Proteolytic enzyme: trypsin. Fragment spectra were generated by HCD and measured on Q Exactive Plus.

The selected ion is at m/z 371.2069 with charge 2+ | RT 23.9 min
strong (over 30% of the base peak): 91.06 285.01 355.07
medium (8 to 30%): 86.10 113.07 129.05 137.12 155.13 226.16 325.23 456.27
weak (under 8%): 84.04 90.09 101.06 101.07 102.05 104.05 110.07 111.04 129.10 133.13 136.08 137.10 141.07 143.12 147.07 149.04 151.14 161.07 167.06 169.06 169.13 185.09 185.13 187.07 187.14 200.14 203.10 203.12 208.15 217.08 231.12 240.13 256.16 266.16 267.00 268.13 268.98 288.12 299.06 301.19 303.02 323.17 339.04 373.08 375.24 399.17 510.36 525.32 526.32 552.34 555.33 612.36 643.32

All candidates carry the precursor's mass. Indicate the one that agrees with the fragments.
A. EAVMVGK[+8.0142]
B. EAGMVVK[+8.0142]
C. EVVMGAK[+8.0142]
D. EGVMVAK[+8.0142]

Option D: EGVMVAK[+8.0142]. b and y ions that find a matching peak: 2 for A, 2 for B, 3 for C and 6 for D.

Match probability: 0.99
Assigned peaks:
ion	m/z
E-H2O immonium	84.04
a1	102.05
M immonium	104.05
y1-H2O	137.12
y1	155.13
b2-H2O	169.06
b2	187.07
y2-H2O	208.15
y2	226.16
b3-H2O	268.13
y3	325.23
b4-H2O	399.17
y4	456.27
y6	612.36